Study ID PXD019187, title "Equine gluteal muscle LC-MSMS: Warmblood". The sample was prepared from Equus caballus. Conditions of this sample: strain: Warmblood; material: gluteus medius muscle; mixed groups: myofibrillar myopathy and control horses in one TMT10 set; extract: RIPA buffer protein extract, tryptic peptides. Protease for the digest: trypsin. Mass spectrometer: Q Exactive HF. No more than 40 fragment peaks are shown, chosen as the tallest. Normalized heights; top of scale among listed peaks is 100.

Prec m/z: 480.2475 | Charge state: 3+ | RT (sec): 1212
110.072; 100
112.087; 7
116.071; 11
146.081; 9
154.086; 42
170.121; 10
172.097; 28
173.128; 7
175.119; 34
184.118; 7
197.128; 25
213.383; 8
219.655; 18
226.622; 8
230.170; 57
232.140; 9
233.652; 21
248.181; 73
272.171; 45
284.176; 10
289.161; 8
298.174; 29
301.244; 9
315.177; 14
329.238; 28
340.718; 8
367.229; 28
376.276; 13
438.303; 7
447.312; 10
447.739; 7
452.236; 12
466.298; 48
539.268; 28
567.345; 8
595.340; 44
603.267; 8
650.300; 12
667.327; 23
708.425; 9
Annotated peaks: 175.119 is y1 +R; 232.140 is y2 +G; 603.267 is y5 +SHM[Oxidation]; 329.238 is b1 +[TMT6plex]-V; 466.298 is b2 +H; 233.652 is b2++; 595.340 is b3 +E; 298.174 is b3++; 708.425 is b4 +I; 315.177 is y3-CH4SO; 452.236 is y4-CH4SO; 539.268 is y5-CH4SO; 667.327 is y6-CH4SO; 301.244 is a1; 438.303 is a2; 567.345 is a3; 110.072 is Imm-H; 112.087 is Imm-R-NH3; 230.170 is whole tag
Top hit: [TMT6plex]-VHEIQSHM[Oxidation]GR
Probability: 0.99
Mods: a TMT 6/10/11-plex tag on the N-terminus and oxidation on M8; Molecular formula: C57[13C]4H100N19[15N]O18S; Calculated monoisotopic mass: 1437.7350 Da; Error: -9.9 ppm; Matched intensity: 56%; Bond coverage: 7 of 9; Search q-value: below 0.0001; Source protein: Golgi SNAP receptor complex member 2 (GOSR2, A0A3Q2KV03); Observed mass: 1437.721 Da; Stretches of unproven order: S6-M8